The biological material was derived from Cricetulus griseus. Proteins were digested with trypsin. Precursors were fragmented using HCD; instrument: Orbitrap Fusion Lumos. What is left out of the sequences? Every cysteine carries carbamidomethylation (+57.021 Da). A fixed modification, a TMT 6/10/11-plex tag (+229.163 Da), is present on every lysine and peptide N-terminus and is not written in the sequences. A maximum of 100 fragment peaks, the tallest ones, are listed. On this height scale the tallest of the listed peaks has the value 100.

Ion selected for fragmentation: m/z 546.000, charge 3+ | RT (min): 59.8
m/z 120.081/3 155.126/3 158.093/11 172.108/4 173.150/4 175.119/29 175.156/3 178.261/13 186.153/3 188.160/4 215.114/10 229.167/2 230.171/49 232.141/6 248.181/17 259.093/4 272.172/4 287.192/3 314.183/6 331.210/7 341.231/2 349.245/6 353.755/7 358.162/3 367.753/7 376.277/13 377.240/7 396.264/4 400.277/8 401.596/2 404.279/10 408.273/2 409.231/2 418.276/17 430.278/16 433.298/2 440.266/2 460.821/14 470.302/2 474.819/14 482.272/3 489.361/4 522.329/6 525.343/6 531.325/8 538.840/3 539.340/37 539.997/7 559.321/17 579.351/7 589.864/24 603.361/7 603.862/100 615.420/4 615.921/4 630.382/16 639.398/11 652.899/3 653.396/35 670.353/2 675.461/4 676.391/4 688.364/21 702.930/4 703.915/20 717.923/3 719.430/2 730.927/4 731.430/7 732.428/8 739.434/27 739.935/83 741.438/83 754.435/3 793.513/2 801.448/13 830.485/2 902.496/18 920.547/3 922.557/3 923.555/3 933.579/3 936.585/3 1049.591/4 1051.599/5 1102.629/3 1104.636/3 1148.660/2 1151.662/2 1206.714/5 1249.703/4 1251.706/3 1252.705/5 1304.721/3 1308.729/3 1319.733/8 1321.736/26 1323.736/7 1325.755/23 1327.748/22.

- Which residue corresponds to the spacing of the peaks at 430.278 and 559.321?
  The match is glutamate (E): gap 129.043, residue mass 129.043.

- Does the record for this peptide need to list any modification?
  No modification to report.

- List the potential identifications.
  FKTIEEVVGR (0.99)

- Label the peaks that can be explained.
  120.081 F immonium, 158.093 y1-NH3, 175.119 y1, 215.114 y2-NH3, 230.171 cleaved tag, 232.141 y2, 314.183 y3-NH3, 331.210 y3, 349.245 a1, 358.162 int(EEV), 367.753 b2++, 377.240 b1, 418.276 b3++, 430.278 y4, 474.819 b4++, 539.340 b5++, 539.997 precursor-H2O+++, 559.321 y5, 603.862 b6++, 630.382 y9++, 653.396 b7++, 670.353 y6-H2O, 688.364 y6, 702.930 b8++, 801.448 y7, 902.496 y8, 1206.714 b6

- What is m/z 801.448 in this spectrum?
  The annotation at m/z 801.448 is y7, which stands for the last 7 residues (IEEVVGR), charge 1+.

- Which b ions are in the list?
  b1, b2, b3, b4, b5, b6, b7 and b8.